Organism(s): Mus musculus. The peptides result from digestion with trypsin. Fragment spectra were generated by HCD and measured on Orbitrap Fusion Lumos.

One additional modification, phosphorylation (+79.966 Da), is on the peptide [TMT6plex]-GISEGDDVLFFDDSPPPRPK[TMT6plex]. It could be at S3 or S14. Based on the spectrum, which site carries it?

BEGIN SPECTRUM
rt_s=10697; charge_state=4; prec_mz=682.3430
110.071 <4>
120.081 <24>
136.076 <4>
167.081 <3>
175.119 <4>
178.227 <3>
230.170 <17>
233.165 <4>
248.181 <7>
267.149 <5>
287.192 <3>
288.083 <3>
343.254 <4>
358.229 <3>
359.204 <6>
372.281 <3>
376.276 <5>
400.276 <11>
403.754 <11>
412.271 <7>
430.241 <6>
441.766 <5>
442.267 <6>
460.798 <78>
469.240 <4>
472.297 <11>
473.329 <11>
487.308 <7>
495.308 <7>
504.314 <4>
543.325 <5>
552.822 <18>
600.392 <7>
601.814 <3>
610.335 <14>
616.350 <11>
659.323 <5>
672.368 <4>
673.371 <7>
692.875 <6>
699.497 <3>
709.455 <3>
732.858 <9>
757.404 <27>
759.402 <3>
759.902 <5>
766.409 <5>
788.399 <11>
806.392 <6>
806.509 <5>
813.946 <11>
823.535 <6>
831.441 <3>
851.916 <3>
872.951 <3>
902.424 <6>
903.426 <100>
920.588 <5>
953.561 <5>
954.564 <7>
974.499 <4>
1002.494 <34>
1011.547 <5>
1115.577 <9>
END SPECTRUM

The modification is assigned to S14: [TMT6plex]-GISEGDDVLFFDDS[Phospho]PPPRPK[TMT6plex]. Take b6 at 788.399, b7 at 903.426 and b8 at 1002.494: this evidence fits S14 and not S3.

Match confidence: almost certain
Peak identities: immonium F = 120.081 | whole tag = 230.170 | b1 = 287.192 | internal-GDD = 288.083 | a2 = 372.281 | y1 = 376.276 | b2 = 400.276 | y5-NH3^2 = 403.754 | y5^2 = 412.271 | y6^2 = 460.798 | y2 = 473.329 | b3 = 487.308 | y7-H3PO4^2 = 495.308 | y8-H3PO4^2 = 552.822 | y8^2 = 601.814 | y9-H3PO4^2 = 610.335 | b4 = 616.350 | y9^2 = 659.323 | b5 = 673.371 | y4-NH3 = 709.455 | y10^2 = 732.858 | y11-H3PO4^2 = 757.404 | b6 = 788.399 | y11^2 = 806.392 | y5-NH3 = 806.509 | y12-H3PO4^2 = 813.946 | y5 = 823.535 | b7 = 903.426 | y6 = 920.588 | a8 = 974.499 | b8 = 1002.494 | b9 = 1115.577